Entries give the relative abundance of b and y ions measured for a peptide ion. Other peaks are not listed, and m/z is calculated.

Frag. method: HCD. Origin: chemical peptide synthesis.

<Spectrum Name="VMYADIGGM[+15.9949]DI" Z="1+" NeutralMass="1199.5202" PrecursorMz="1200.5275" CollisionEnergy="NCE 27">
<peak_list>
  <p mz="231.12" intensity="261" ann="b2"/>
  <p mz="508.21" intensity="553" ann="y5"/>
  <p mz="580.24" intensity="999" ann="b5"/>
  <p mz="621.29" intensity="659" ann="y6"/>
  <p mz="693.33" intensity="367" ann="b6"/>
  <p mz="807.36" intensity="289" ann="y8"/>
  <p mz="807.37" intensity="289" ann="b8"/>
  <p mz="954.41" intensity="257" ann="b9"/>
  <p mz="970.42" intensity="265" ann="y9"/>
</peak_list>
</Spectrum>

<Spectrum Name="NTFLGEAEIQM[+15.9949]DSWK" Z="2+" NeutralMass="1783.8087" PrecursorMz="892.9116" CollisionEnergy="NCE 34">
<peak_list>
  <p mz="147.11" intensity="133" ann="y1"/>
  <p mz="216.10" intensity="999" ann="b2"/>
  <p mz="333.19" intensity="144" ann="y2"/>
  <p mz="363.17" intensity="995" ann="b3"/>
  <p mz="420.22" intensity="303" ann="y3"/>
  <p mz="476.25" intensity="94" ann="b4"/>
  <p mz="533.27" intensity="38" ann="b5"/>
  <p mz="535.25" intensity="246" ann="y4"/>
  <p mz="662.31" intensity="44" ann="b6"/>
  <p mz="682.29" intensity="301" ann="y5"/>
  <p mz="810.35" intensity="309" ann="y6"/>
  <p mz="923.43" intensity="391" ann="y7"/>
  <p mz="1052.47" intensity="260" ann="y8"/>
  <p mz="1123.51" intensity="403" ann="y9"/>
  <p mz="1252.55" intensity="126" ann="y10"/>
  <p mz="1309.57" intensity="770" ann="y11"/>
  <p mz="1422.66" intensity="220" ann="y12"/>
</peak_list>
</Spectrum>

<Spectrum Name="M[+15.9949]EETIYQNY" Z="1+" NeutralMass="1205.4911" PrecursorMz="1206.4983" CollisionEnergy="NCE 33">
<peak_list>
  <p mz="182.08" intensity="115" ann="y1"/>
  <p mz="277.09" intensity="999" ann="b2"/>
  <p mz="296.12" intensity="160" ann="y2"/>
  <p mz="406.13" intensity="751" ann="b3"/>
  <p mz="424.18" intensity="57" ann="y3"/>
  <p mz="507.18" intensity="824" ann="b4"/>
  <p mz="587.25" intensity="57" ann="y4"/>
  <p mz="620.26" intensity="132" ann="b5"/>
  <p mz="783.32" intensity="58" ann="b6"/>
</peak_list>
</Spectrum>

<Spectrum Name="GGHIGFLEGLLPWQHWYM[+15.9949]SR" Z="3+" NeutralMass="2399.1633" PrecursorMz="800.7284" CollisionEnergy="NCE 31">
<peak_list>
  <p mz="175.12" intensity="41" ann="y1"/>
  <p mz="205.10" intensity="22" ann="y3^2+"/>
  <p mz="252.11" intensity="999" ann="b3"/>
  <p mz="262.15" intensity="30" ann="y2"/>
  <p mz="285.15" intensity="9" ann="b6^2+"/>
  <p mz="365.19" intensity="259" ann="b4"/>
  <p mz="409.19" intensity="37" ann="y3"/>
  <p mz="422.21" intensity="113" ann="b5"/>
  <p mz="434.72" intensity="22" ann="b9^2+"/>
  <p mz="448.20" intensity="86" ann="y6^2+"/>
  <p mz="491.26" intensity="17" ann="b10^2+"/>
  <p mz="569.28" intensity="140" ann="b6"/>
  <p mz="572.25" intensity="99" ann="y4"/>
  <p mz="605.27" intensity="24" ann="y8^2+"/>
  <p mz="653.79" intensity="515" ann="y9^2+"/>
  <p mz="682.37" intensity="96" ann="b7"/>
  <p mz="710.33" intensity="98" ann="y10^2+"/>
  <p mz="758.33" intensity="195" ann="y5"/>
  <p mz="795.39" intensity="112" ann="y12^2+"/>
  <p mz="811.41" intensity="79" ann="b8"/>
  <p mz="821.93" intensity="9" ann="b15^2+"/>
  <p mz="859.91" intensity="59" ann="y13^2+"/>
  <p mz="868.43" intensity="199" ann="b9"/>
  <p mz="895.39" intensity="200" ann="y6"/>
  <p mz="916.45" intensity="66" ann="y14^2+"/>
  <p mz="981.52" intensity="257" ann="b10"/>
  <p mz="989.99" intensity="30" ann="y15^2+"/>
  <p mz="1018.50" intensity="192" ann="y16^2+"/>
  <p mz="1023.45" intensity="93" ann="y7"/>
  <p mz="1075.04" intensity="54" ann="y17^2+"/>
  <p mz="1094.60" intensity="190" ann="b11"/>
  <p mz="1209.53" intensity="47" ann="y8"/>
  <p mz="1306.58" intensity="323" ann="y9"/>
  <p mz="1377.73" intensity="9" ann="b13"/>
  <p mz="1419.66" intensity="33" ann="y10"/>
  <p mz="1505.79" intensity="10" ann="b14"/>
  <p mz="1589.77" intensity="8" ann="y12"/>
</peak_list>
</Spectrum>

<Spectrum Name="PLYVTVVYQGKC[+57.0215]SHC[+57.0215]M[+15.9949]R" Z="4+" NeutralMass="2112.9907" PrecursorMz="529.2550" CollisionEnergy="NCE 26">
<peak_list>
  <p mz="175.12" intensity="47" ann="y1"/>
  <p mz="211.14" intensity="409" ann="b2"/>
  <p mz="374.21" intensity="183" ann="b3"/>
  <p mz="433.66" intensity="37" ann="y6^2+"/>
  <p mz="448.19" intensity="245" ann="y10^3+"/>
  <p mz="473.28" intensity="54" ann="b4"/>
  <p mz="481.21" intensity="138" ann="y11^3+"/>
  <p mz="526.22" intensity="430" ann="y8^2+"/>
  <p mz="547.91" intensity="285" ann="y13^3+"/>
  <p mz="574.32" intensity="167" ann="b5"/>
  <p mz="580.94" intensity="182" ann="y14^3+"/>
  <p mz="590.24" intensity="244" ann="y9^2+"/>
  <p mz="635.29" intensity="529" ann="y15^3+"/>
  <p mz="671.78" intensity="999" ann="y10^2+"/>
  <p mz="672.99" intensity="179" ann="y16^3+"/>
  <p mz="673.39" intensity="163" ann="b6"/>
  <p mz="721.31" intensity="396" ann="y11^2+"/>
  <p mz="770.84" intensity="163" ann="y12^2+"/>
  <p mz="772.46" intensity="163" ann="b7"/>
  <p mz="821.37" intensity="528" ann="y13^2+"/>
  <p mz="866.31" intensity="49" ann="y6"/>
  <p mz="870.90" intensity="161" ann="y14^2+"/>
</peak_list>
</Spectrum>

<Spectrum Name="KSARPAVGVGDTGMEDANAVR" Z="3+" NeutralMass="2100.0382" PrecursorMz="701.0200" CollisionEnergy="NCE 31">
<peak_list>
  <p mz="175.12" intensity="439" ann="y1"/>
  <p mz="345.22" intensity="94" ann="y3"/>
  <p mz="384.23" intensity="168" ann="b8^2+"/>
  <p mz="433.76" intensity="136" ann="b9^2+"/>
  <p mz="443.27" intensity="87" ann="b4"/>
  <p mz="459.27" intensity="143" ann="y4"/>
  <p mz="519.79" intensity="342" ann="b11^2+"/>
  <p mz="530.30" intensity="588" ann="y5"/>
  <p mz="570.31" intensity="126" ann="b12^2+"/>
  <p mz="598.82" intensity="171" ann="b13^2+"/>
  <p mz="645.33" intensity="644" ann="y6"/>
  <p mz="664.34" intensity="142" ann="b14^2+"/>
  <p mz="710.43" intensity="119" ann="b7"/>
  <p mz="767.45" intensity="317" ann="b8"/>
  <p mz="774.37" intensity="999" ann="y7"/>
  <p mz="786.38" intensity="78" ann="b16^2+"/>
  <p mz="866.52" intensity="163" ann="b9"/>
  <p mz="905.41" intensity="356" ann="y8"/>
  <p mz="914.44" intensity="57" ann="b19^2+"/>
  <p mz="923.54" intensity="134" ann="b10"/>
  <p mz="943.46" intensity="83" ann="y19^2+"/>
  <p mz="962.44" intensity="733" ann="y9"/>
  <p mz="986.98" intensity="254" ann="y20^2+"/>
  <p mz="1038.57" intensity="292" ann="b11"/>
  <p mz="1063.48" intensity="302" ann="y10"/>
  <p mz="1178.51" intensity="59" ann="y11"/>
  <p mz="1196.64" intensity="100" ann="b13"/>
  <p mz="1235.53" intensity="275" ann="y12"/>
</peak_list>
</Spectrum>

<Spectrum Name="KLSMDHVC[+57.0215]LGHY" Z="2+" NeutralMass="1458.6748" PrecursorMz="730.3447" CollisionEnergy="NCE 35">
<peak_list>
  <p mz="182.08" intensity="198" ann="y1"/>
  <p mz="242.19" intensity="246" ann="b2"/>
  <p mz="319.14" intensity="999" ann="y2"/>
  <p mz="329.22" intensity="88" ann="b3"/>
  <p mz="356.68" intensity="28" ann="b6^2+"/>
  <p mz="376.16" intensity="536" ann="y3"/>
  <p mz="406.21" intensity="35" ann="b7^2+"/>
  <p mz="460.26" intensity="53" ann="b4"/>
  <p mz="486.23" intensity="164" ann="b8^2+"/>
  <p mz="489.25" intensity="168" ann="y4"/>
  <p mz="500.72" intensity="55" ann="y8^2+"/>
  <p mz="542.77" intensity="19" ann="b9^2+"/>
  <p mz="566.24" intensity="84" ann="y9^2+"/>
  <p mz="575.29" intensity="238" ann="b5"/>
  <p mz="609.76" intensity="367" ann="y10^2+"/>
  <p mz="639.81" intensity="231" ann="b11^2+"/>
  <p mz="649.28" intensity="636" ann="y5"/>
  <p mz="666.30" intensity="166" ann="y11^2+"/>
  <p mz="712.34" intensity="257" ann="b6"/>
  <p mz="748.34" intensity="300" ann="y6"/>
  <p mz="811.41" intensity="239" ann="b7"/>
  <p mz="885.40" intensity="322" ann="y7"/>
  <p mz="971.44" intensity="130" ann="b8"/>
  <p mz="1000.43" intensity="152" ann="y8"/>
  <p mz="1084.53" intensity="121" ann="b9"/>
  <p mz="1131.47" intensity="82" ann="y9"/>
  <p mz="1141.55" intensity="364" ann="b10"/>
  <p mz="1218.50" intensity="278" ann="y10"/>
  <p mz="1331.59" intensity="65" ann="y11"/>
</peak_list>
</Spectrum>